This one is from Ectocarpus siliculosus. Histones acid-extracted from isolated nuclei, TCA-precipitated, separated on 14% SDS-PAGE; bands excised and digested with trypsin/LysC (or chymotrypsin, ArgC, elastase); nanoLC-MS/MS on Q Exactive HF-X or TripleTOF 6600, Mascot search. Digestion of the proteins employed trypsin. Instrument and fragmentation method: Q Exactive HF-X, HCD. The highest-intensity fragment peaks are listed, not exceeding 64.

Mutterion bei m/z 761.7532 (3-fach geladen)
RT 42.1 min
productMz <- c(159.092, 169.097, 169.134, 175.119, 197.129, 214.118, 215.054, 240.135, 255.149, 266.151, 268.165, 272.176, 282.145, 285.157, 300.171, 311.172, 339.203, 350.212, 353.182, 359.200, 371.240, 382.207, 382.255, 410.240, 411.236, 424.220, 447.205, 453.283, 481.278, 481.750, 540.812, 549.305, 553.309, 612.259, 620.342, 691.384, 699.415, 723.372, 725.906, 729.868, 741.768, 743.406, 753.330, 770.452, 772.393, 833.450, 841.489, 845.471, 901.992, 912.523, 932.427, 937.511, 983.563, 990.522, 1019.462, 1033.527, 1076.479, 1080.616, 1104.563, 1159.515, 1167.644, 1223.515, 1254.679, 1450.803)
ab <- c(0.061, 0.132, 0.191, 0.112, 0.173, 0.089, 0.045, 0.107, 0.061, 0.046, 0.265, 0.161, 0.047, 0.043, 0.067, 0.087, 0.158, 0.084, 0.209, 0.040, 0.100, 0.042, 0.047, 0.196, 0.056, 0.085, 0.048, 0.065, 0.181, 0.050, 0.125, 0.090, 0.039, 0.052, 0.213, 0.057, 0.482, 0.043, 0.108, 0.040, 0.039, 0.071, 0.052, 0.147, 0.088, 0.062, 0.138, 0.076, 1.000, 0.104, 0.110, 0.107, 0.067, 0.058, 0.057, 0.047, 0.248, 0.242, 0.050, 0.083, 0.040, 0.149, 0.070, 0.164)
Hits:
1) AAAPVAP[+15.9949]PAAPVSSPAAAAPAAGAGKK, probability 85%
2) AAAPVAPP[+15.9949]AAPVSSPAAAAPAAGAGKK, probability 5%
These differ only in where the modification sits.
Theoretical neutral mass: 2282.2383 Da | Mass error: -0.2 ppm | Bond coverage: 15 of 26 | Protein: Uncharacterized protein (Esi_0048_0111, D7G2R0) | Position in protein: 251-277 | Order taken from the database: P11-V12, P20-K27
Annotated peaks for the leading candidate: 699.415: y_8, 350.212: y_8++, 770.452: y_9, 841.489: y_10, 912.523: y_11, 983.563: y_12, 1080.616: y_13, 540.812: y_13++, 1167.644: y_14, 1254.679: y_15, 1450.803: y_17, 725.906: y_17++, 845.471: y_20++, 901.992: y_21++, 937.511: y_22++, 214.118: b_3, 311.172: b_4, 410.240: b_5, 481.278: b_6, 691.384: b_8, 833.450: b_10, 453.283: a_6, 169.097: internal AP, 169.134: internal PV-CO, 197.129: internal PV, 240.135: internal AAP, 268.165: internal APV, 282.145: internal AP[+15.9949]P, 285.157: internal AAAA, 339.203: internal AAPV, 353.182: internal AP[+15.9949]PA, 382.207: internal PAAAA, 549.305: internal PVAP[+15.9949]PA